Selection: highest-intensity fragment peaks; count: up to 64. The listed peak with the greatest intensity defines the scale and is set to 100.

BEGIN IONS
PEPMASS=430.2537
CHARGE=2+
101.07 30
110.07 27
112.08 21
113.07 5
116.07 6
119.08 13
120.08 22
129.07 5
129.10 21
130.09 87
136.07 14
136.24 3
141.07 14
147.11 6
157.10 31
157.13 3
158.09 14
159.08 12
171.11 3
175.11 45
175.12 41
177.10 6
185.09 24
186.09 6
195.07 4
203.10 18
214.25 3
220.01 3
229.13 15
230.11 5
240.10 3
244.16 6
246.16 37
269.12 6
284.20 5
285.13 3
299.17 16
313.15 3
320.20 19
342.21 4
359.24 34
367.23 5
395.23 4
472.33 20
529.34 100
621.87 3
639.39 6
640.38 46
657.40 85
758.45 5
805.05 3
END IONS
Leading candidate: TTQGLIAR (0.99)
Elemental formula: C36H66N12O12
Calculated mass: 858.4923 Da
Precursor error: +0.6 ppm
Explained intensity: 61%
Protein match: Fatty acid synthase subunit alpha (cel-1, V5IMT9)
Location: 221-228
Species: Neurospora crassa
Neutral mass: 858.493 Da
Residues whose order the peaks leave open: none
Annotated peaks:
ion	m/z
imm(Q)	101.07
y1-17	158.09
int(GL)	171.11
a2	175.11
y1	175.12
b2-18	185.09
int(QG)	186.09
b2	203.10
y2-17	229.13
int(TQ)	230.11
y2	246.16
int(GLI)	284.20
int(QGL)	299.17
b3-18	313.15
y3-17	342.21
y3	359.24
y4	472.33
y5	529.34
y6-17	640.38
y6	657.40
y7	758.45

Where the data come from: Organism(s): Neurospora crassa. Sample conditions: strain: FGSC 2489; genotype: wild type; medium: Vogel's salts, pre-grown on 2% sucrose; treatment: glucomannodextrins; dose: 2 mM; time: 2 minute. Digestion enzyme: trypsin. Mass spectrometer: Q Exactive.